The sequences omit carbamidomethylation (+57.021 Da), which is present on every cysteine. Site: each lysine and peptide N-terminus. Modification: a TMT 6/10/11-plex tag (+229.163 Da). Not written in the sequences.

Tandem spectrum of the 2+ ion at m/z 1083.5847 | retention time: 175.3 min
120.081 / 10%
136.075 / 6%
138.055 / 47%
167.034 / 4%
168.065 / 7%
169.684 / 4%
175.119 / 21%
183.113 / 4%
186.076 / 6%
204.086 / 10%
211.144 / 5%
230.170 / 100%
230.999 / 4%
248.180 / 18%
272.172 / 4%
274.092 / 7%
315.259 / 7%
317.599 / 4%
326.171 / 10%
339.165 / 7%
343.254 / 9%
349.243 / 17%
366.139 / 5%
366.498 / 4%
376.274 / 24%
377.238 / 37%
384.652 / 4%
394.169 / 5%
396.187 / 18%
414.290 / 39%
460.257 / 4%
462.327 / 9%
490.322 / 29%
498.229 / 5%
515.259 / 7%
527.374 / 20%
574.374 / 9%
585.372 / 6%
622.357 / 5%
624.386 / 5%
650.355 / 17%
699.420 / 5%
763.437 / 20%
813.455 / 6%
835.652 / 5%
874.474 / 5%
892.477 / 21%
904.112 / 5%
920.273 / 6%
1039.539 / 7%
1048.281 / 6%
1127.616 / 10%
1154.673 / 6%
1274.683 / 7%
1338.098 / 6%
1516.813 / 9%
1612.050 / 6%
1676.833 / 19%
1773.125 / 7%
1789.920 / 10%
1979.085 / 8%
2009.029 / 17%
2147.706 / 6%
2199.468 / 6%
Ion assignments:
| m/z | ion |
|---|---|
| 120.081 | immonium F |
| 175.119 | y1 |
| 230.170 | whole tag |
| 349.243 | a1 |
| 377.238 | b1 |
| 462.327 | a2 |
| 490.322 | b2 |
| 585.372 | y5 |
| 622.357 | a3 |
| 650.355 | b3 |
| 699.420 | y6 |
| 763.437 | b4 |
| 813.455 | y7 |
| 874.474 | b5-18 |
| 892.477 | b5 |
| 1039.539 | b6 |
| 1127.616 | y10 |
| 1274.683 | y11 |
| 1516.813 | y13 |
| 1676.833 | y14 |
| 1789.920 | y15 |
Likeliest peptide: FLCLEFSQVNNPLISR [very high, 99%]
Modified residues: only the fixed ones
Precursor error: +2.0 ppm
Share of listed intensity explained: 49%
Backbone bonds with an ion: 10 of 15
Protein: 2-methoxy-6-polyprenyl-1,4-benzoquinol methylase, mitochondrial (COQ5, Q5HYK3)
Protein positions: 242-257
Protein's organism: Homo sapiens
Order taken from the database: S7-V9, P12-S15

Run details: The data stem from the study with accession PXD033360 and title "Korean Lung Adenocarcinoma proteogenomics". Taxon: Homo sapiens. Conditions of this sample: material: lung tissue; clinical group: never-smoker lung adenocarcinoma without EGFR or ALK alteration; extract: tryptic peptides, high-pH reversed-phase fraction, global proteome; fraction: 24. Digested with trypsin. These are HCD spectra acquired on Q Exactive.